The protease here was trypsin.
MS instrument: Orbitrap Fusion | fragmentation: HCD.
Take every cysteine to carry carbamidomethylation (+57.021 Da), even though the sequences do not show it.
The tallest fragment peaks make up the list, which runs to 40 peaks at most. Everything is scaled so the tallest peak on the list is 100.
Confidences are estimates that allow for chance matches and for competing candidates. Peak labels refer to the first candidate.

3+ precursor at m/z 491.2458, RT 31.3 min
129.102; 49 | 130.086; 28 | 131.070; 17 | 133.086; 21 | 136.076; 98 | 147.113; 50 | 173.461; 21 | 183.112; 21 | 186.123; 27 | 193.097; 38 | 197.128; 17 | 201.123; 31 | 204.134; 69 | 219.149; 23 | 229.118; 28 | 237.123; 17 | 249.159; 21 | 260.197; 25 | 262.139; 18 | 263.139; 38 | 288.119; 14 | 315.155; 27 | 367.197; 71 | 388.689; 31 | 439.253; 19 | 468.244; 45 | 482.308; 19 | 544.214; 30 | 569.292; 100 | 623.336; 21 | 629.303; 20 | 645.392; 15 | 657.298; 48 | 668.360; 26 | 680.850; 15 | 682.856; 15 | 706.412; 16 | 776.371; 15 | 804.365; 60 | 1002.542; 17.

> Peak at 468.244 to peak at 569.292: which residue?
Gap of 101.048 observed, consistent with residue mass 101.048 for threonine (T).

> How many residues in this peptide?
A total of 13 residues.

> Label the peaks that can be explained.
| m/z | ion |
|---|---|
| 147.113 | y(1) +K |
| 204.134 | y(2) +G |
| 367.197 | y(3) +Y |
| 468.244 | y(4) +T |
| 569.292 | y(5) +T |
| 668.360 | y(6) +V |
| 544.214 | b(5) |
| 657.298 | b(6) +I |
| 804.365 | b(7) +F |
| 129.102 | y(1)-H2O |
| 130.086 | y(1)-NH3 |
| 186.123 | y(2)-H2O |
| 193.097 | a(2) |
| 629.303 | a(6) |
| 776.371 | a(7) |
| 183.112 | internal VT-H2O |
| 201.123 | internal VT |
| 136.076 | Y immonium |

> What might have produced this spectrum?
GYEHGIFVTTYGK
Confidence: high

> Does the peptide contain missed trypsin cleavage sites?
No site was missed.